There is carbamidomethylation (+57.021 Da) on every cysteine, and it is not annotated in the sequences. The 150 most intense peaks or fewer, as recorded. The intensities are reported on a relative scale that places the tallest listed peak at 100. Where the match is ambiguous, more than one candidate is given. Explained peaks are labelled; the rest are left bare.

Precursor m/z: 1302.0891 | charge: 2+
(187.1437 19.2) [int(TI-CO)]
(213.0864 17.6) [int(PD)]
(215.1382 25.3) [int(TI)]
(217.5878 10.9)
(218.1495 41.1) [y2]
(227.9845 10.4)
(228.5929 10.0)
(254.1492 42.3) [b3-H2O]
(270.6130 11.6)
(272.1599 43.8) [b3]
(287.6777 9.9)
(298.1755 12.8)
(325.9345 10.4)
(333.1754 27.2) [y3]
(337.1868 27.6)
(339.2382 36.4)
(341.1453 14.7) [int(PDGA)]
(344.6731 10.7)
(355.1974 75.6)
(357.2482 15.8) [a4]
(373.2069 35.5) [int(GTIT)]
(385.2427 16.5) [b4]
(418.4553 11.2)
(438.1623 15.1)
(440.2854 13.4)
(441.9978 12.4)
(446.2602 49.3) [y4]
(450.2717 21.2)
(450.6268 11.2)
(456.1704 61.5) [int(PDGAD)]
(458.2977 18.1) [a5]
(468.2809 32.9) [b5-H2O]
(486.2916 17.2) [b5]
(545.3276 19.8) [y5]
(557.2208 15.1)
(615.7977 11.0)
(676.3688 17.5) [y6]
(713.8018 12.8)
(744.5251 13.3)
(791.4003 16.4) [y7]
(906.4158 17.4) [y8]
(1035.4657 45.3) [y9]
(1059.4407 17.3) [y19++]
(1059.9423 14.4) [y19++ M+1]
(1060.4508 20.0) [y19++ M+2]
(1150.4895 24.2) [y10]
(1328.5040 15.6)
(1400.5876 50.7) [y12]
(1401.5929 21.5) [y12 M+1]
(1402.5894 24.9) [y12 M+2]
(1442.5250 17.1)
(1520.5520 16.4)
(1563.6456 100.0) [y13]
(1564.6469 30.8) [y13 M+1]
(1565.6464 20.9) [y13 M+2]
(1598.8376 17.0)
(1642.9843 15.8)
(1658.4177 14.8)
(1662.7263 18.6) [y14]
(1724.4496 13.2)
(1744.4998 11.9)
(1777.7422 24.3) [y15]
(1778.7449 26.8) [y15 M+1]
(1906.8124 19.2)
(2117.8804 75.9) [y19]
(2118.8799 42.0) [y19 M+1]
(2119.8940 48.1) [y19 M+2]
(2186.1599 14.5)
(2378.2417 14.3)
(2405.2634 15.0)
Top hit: LGTITPDGADVYSYDEDDMVLDAK
Confidence: near certain
Modified residues: none; Chemical formula: C112H171N25O44S; Theoretical neutral mass: 2602.1632 Da; Backbone bonds with an ion: 16 of 23; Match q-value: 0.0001; Protein match: Ubiquitin carboxyl-terminal hydrolase (USP5, A0A671YFJ7); Protein's organism: Sparus aurata; Precursor neutral mass: 2602.164 Da; Residues whose order the peaks leave open: L1-T3, P6-A9, S13-Y14, A23-K24

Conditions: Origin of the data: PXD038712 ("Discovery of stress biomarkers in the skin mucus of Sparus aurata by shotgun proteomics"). The analysed material came from Sparus aurata. Skin mucus diluted, solubilised with DTT/EDTA buffer, cleaned up with a 2D clean-up kit, SP3 preparation, trypsin/LysC digestion; nanoLC C18 (50 cm) on Q Exactive, positive DDA top-10 HCD. The sample: material: skin mucus; treatment: hypoxia. The protease used was trypsin. Mass spectrometer: Q Exactive.